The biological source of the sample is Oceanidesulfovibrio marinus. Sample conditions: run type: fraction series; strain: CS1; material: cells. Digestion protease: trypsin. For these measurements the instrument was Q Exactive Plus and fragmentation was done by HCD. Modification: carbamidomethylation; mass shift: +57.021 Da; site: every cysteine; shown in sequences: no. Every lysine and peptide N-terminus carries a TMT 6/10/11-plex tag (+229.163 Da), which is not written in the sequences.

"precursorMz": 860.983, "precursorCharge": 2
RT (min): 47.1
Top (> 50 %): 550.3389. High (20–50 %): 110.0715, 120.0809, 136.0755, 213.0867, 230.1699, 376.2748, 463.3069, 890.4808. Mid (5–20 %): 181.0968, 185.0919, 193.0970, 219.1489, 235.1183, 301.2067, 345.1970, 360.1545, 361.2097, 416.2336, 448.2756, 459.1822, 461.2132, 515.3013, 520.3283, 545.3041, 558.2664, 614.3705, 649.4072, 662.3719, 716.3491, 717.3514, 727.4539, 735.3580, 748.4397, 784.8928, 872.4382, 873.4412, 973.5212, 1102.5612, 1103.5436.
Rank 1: DAVVLMDLDSGK (firm, 98%)
Modifications: only the fixed ones
Elemental formula: C69[13C]8H131N15[15N]2O24S
Calculated monoisotopic mass: 1719.9483 Da
Matched intensity: 22%
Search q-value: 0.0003
Observed mass: 1719.951 Da
Marked peaks:
m/z 376.27: y1
m/z 520.33: y3
m/z 748.44: y5
m/z 345.20: b1
m/z 416.23: b2
m/z 515.30: b3
m/z 614.37: b4
m/z 727.45: b5
m/z 973.52: b7
m/z 230.17: tag ion